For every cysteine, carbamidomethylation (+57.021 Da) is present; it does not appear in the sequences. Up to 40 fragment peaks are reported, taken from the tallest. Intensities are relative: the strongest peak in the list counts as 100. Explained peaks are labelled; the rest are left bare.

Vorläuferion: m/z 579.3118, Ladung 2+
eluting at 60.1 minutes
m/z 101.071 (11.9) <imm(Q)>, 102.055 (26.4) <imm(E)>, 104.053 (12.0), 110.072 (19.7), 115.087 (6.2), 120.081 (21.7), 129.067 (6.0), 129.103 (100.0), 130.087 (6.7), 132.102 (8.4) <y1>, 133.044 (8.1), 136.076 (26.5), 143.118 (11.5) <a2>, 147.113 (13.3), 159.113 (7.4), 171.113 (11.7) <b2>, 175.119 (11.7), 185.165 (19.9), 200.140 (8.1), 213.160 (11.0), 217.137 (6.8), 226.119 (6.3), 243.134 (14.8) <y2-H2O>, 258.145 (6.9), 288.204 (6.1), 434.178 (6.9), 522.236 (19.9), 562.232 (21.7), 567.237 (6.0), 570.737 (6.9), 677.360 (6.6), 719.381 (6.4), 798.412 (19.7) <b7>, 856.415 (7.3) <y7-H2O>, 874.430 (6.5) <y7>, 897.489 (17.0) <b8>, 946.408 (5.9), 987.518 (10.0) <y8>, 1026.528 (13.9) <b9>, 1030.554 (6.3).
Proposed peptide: VALQRDDVEL (prob. 0.99)
Formula: C49H84N14O18
Monoisotopic mass: 1156.6088 Da
Mass error: +0.2 ppm
Intensity explained: 29%
Bond coverage: 5 of 9
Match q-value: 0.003
Cleavage: one end was not made by the enzyme
Residues the ladder does not order: V1-A2, Q4-D7

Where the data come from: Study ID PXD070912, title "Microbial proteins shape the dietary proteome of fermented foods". Conditions of this sample: material: tempeh; extract: SDS lysate, S-Trap tryptic peptides. Cleavage enzyme: trypsin. Instrument: Orbitrap Exploris 480, HCD.